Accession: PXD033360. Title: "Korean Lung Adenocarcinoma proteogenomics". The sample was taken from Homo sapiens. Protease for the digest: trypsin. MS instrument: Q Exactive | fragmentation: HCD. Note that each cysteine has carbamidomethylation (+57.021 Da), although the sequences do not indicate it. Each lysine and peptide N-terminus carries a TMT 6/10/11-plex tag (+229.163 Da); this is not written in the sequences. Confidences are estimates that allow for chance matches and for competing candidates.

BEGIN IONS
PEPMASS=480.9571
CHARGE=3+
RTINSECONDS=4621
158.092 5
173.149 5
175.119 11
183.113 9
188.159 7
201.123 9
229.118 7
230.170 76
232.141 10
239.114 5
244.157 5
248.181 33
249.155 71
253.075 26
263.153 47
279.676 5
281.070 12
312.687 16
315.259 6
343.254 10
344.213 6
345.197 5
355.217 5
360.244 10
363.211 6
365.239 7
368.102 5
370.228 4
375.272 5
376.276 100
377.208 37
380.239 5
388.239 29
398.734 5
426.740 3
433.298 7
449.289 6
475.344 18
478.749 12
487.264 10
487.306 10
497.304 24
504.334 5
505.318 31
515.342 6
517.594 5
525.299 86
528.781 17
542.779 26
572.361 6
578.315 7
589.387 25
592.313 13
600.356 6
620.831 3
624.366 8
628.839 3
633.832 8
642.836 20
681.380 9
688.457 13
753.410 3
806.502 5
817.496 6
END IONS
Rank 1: GTHVEVNVK (confident, 99%)
Modified residues: only the fixed ones; Molecular formula: C58[13C]8H111N15[15N]2O18; Calculated mass: 1439.8502 Da; Error: -0.5 ppm; Matched intensity: 53%; From protein: Netrin-4 (NTN4, Q9HB63); Position in protein: 539-547; Protein's organism: Homo sapiens; Order not fixed by the main ion series: G1-T2
Ion assignments: internal VE-CO 201.123, internal VE 229.118, tag ion 230.170, internal TH 239.114, b3++ 263.153, b4++ 312.687, a2 360.244, b2-H2O 370.228, y1 376.276, b5++ 377.208, b2 388.239, b6++ 426.740, y2 475.344, a3 497.304, b3 525.299, y3-NH3 572.361, y3 589.387, b4 624.366, y4 688.457, b5 753.410, y5 817.496